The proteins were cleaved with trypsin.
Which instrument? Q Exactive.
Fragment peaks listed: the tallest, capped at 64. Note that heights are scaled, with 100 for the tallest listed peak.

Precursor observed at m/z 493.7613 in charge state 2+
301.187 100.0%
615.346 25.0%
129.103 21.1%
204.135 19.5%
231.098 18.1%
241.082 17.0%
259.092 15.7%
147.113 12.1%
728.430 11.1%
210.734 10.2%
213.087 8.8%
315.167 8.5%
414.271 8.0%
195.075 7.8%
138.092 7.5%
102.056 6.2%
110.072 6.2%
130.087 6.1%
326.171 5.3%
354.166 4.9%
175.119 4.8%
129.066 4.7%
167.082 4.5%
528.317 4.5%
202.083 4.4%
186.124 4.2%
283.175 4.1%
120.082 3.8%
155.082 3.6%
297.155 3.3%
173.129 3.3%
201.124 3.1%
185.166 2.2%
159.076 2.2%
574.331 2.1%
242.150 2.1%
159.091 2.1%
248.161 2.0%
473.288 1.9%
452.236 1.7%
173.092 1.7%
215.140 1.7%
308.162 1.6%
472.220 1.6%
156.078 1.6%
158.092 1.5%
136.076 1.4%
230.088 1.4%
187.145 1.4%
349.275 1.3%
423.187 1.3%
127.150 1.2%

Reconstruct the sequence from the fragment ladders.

For precursor m/z 493.7613 and charge 2+: neutral mass 985.508 Da.

y ladder, starting at 19.018 for water plus a proton, read from the C-terminus:
y1 147.113: +128.095 = K
y2 204.135: +57.022 = G
y3 301.187: +97.052 = P
y4 414.271: +113.084 = L/I
y5 528.317: +114.046 = N
y6 615.346: +87.029 = S
y7 728.430: +113.084 = L/I
Last y -> MH+ (whole peptide): 258.09 = a gap consistent with E + E

So far the sequence reads {258.09}LSNLPGK, with masses in place of the unread parts. Leu and Ile weigh the same, so both are written L.

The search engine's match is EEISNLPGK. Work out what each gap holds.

- EE: calculated 258.085, observed 258.09
Peptide mass: 985.508 Da (calculated).

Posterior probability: 0.99
Peak assignments: 147.113 [y1] | 204.135 [y2] | 301.187 [y3] | 414.271 [y4] | 528.317 [y5] | 615.346 [y6] | 728.430 [y7] | 259.092 [b2] | 129.103 [y1-H2O] | 130.087 [y1-NH3] | 186.124 [y2-H2O] | 283.175 [y3-H2O] | 241.082 [b2-H2O] | 354.166 [b3-H2O] | 102.056 [a1] | 231.098 [a2] | 155.082 [internal PG] | 173.129 [internal IS-CO] | 201.124 [internal IS] | 202.083 [internal SN] | 297.155 [internal ISN-H2O] | 315.167 [internal ISN]